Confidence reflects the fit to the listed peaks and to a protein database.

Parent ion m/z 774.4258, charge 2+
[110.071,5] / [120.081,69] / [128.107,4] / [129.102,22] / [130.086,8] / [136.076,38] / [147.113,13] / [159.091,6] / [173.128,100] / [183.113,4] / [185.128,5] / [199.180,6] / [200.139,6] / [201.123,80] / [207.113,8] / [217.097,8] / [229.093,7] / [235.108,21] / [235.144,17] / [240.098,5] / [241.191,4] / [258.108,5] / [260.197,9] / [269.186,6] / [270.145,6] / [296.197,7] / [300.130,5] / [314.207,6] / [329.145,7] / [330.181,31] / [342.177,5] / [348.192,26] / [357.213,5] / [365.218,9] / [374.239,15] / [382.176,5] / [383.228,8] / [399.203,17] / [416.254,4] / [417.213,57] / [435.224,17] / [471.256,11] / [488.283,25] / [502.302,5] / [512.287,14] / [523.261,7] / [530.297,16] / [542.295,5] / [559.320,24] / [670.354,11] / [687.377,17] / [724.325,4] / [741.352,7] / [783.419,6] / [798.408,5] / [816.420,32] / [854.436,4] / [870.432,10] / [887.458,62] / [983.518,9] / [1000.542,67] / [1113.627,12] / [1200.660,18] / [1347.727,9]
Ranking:
#1 SIFSILAEQANNLK	99%
Monoisotopic mass: 1546.8355 Da | Matched intensity: 82% | Backbone bonds with an ion: 12 of 13 | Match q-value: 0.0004 | Species: Plasmodium falciparum | Neutral mass: 1546.837 Da | Residues the ladder does not order: S1-I2
Identified fragments: 147.113 = y_1; 260.197 = y_2; 374.239 = y_3; 488.283 = y_4; 559.320 = y_5; 687.377 = y_6; 816.420 = y_7; 887.458 = y_8; 1000.542 = y_9; 1113.627 = y_10; 1200.660 = y_11; 1347.727 = y_12; 201.123 = b_2; 348.192 = b_3; 435.224 = b_4; 129.102 = y_1-H2O; 130.086 = y_1-NH3; 357.213 = y_3-NH3; 471.256 = y_4-NH3; 542.295 = y_5-NH3; 670.354 = y_6-NH3; 798.408 = y_7-H2O; 870.432 = y_8-NH3; 983.518 = y_9-NH3; 183.113 = b_2-H2O; 330.181 = b_3-H2O; 417.213 = b_4-H2O; 530.297 = b_5-H2O; 173.128 = a_2; 185.128 = int LA; 207.113 = int FS-CO; 217.097 = int FS-H2O; 229.093 = int NN; 235.108 = int FS; 240.098 = int EQ-H2O; 258.108 = int EQ; 296.197 = int SIL-H2O; 300.130 = int ANN; 314.207 = int SIL; 329.145 = int AEQ; 342.177 = int NNL; 120.081 = imm F

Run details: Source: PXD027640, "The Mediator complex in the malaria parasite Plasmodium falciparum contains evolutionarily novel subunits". This one is from Plasmodium falciparum 3D7. Experimental condition: strain: 3D7; genotype: PfMed31 HA-tagged; treatment: bait: PfMed31-HA. Digestion enzyme: trypsin. Spectrometer: Q Exactive.